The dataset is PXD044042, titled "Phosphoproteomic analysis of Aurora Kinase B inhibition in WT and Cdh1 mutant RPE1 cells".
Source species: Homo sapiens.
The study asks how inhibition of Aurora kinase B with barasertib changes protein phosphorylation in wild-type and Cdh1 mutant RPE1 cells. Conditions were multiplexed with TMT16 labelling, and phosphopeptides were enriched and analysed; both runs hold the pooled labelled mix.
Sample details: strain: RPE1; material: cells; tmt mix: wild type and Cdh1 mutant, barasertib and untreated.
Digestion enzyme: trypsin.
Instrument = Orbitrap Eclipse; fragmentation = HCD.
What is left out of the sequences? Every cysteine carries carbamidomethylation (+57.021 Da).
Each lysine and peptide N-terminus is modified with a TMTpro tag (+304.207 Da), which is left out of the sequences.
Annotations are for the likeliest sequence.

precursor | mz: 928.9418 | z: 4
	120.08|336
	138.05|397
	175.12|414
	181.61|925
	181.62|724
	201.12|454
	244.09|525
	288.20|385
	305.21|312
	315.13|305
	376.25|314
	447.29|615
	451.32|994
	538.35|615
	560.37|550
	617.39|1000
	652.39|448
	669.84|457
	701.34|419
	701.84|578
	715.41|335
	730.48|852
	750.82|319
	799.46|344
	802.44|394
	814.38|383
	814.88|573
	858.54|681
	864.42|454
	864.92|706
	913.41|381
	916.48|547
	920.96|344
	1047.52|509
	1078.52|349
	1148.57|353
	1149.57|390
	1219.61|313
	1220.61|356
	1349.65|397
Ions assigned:
  175.12 y1
  288.20 y2
  715.41 y6
  802.44 y7
  916.48 y8
  1047.52 y9
  1148.57 y10
  1219.61 y11
  701.34 b9-98^2+
  814.38 b11-98^2+
  315.13 AQD internal
  120.08 imm. F
  305.21 intact tag
  701.84 b9-98^2+ isotope
  814.88 b11-98^2+ isotope
  1149.57 y10 isotope
  1220.61 y11 isotope
Best hit: S(ph)FNNHRPM(ox)DPEVIAQDIEATMNSALNELR (0.90)
PTMs: phosphorylation on S1 and oxidation on M8; Chemical formula: C147[13C]7H248N43[15N]2O55PS2; Theoretical neutral mass: 3711.7347 Da; Precursor error: +0.9 ppm; Matched intensity: 35%; Cleavages seen: 8 of 28; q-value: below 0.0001; From protein: SLIT-ROBO Rho GTPase-activating protein 2 (SRGAP2, O75044); Protein positions: 930-958; Taxon: Homo sapiens; Residues the ladder does not order: S1-E18, A24-E27